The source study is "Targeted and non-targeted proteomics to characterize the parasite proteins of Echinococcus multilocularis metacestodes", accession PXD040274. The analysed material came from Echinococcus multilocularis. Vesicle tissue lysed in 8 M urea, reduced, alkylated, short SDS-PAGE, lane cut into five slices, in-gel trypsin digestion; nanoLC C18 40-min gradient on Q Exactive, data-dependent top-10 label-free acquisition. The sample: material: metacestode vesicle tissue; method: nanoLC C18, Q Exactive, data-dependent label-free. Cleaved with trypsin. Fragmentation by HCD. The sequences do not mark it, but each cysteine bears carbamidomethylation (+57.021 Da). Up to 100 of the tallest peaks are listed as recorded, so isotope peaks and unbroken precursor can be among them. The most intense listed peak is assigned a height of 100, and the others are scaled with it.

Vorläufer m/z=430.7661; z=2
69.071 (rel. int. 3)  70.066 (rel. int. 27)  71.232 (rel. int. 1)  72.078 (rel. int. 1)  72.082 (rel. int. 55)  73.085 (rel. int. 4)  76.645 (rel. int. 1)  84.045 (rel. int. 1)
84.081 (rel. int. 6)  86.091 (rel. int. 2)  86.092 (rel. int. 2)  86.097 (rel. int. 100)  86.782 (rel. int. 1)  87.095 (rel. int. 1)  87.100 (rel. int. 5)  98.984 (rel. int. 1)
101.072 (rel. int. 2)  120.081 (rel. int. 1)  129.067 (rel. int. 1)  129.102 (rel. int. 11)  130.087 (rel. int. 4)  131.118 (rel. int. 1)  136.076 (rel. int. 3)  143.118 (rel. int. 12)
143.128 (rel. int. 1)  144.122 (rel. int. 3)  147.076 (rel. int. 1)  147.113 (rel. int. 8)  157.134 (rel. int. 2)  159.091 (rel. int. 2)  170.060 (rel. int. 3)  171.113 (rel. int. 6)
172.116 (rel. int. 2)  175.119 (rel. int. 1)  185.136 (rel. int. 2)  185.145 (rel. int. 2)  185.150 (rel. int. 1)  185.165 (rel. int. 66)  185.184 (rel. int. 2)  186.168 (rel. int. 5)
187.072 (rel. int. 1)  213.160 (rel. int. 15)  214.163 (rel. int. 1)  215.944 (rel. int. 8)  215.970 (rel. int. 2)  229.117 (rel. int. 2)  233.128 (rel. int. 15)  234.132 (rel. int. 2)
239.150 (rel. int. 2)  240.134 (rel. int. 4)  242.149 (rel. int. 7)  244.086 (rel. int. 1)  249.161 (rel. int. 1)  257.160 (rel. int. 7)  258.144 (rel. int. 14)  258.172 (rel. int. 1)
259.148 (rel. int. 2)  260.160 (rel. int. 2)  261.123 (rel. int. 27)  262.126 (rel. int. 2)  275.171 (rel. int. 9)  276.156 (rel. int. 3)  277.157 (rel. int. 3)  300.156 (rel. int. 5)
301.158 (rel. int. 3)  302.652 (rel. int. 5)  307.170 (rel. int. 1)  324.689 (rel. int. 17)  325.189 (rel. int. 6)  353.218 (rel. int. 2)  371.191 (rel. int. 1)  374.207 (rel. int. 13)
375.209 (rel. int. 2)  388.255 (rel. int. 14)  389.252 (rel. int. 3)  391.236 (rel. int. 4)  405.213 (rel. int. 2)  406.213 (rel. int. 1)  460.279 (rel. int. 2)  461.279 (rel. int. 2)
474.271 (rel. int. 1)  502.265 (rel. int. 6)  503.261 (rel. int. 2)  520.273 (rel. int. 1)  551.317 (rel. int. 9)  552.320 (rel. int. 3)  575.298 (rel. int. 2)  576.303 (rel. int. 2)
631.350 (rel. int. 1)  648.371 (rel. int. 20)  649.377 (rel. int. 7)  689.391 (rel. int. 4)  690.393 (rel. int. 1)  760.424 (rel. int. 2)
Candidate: IVPYLQK (prob. 0.99)
Share of listed intensity explained: 80%; Bond coverage: 5 of 6; Protein: Acetyl coenzyme A hydrolase transferase (EmuJ_001087900, A0A068YM40); Protein positions: 402-408; Organism: Echinococcus multilocularis; Neutral mass: 859.518 Da; Order taken from the database: I1-V2
Peak labels: y1 147.11; y2 275.17; y3 388.26; y4 551.32; y5 648.37; y5^2 324.69; b2 213.16; y1-H2O 129.10; y1-NH3 130.09; y2-H2O 257.16; y2-NH3 258.14; y5-NH3 631.35; a2 185.17; int. PY-CO 233.13; int. LQ 242.15; int. YL-CO 249.16; int. PY 261.12; int. YL 277.16; int. PYL 374.21; int. YLQ 405.21; int. PYLQ 502.27; imm. P 70.07; imm. V 72.08; imm. Q-NH3 84.05; imm. K-NH3 84.08; imm. L/I 86.10; imm. Q 101.07; imm. Y 136.08; imm. V isotope 73.09; imm. L/I isotope 87.10; a2 isotope 186.17; b2 isotope 214.16; int. PY-CO isotope 234.13; y2-NH3 isotope 259.15; int. PY isotope 262.13; y5^2 isotope 325.19; int. PYL isotope 375.21; y4 isotope 552.32; y5 isotope 649.38